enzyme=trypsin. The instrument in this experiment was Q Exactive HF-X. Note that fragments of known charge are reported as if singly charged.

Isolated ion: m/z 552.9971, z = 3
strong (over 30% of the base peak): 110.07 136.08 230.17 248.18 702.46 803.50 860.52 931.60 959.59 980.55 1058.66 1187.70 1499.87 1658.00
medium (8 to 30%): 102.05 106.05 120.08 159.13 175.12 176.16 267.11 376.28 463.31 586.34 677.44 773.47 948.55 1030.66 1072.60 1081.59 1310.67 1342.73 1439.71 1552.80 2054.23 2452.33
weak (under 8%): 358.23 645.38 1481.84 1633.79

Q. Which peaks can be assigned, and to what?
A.
* 136.08 = immonium Y
* 230.17 = tag ion
* 376.28 = y1
* 463.31 = y2
* 677.44 = y4
* 702.46 = b2
* 980.55 = b4
* 1081.59 = b5

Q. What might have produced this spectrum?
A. (+229.16)-K(+229.16)DYDTLSK(+229.16) [0.99]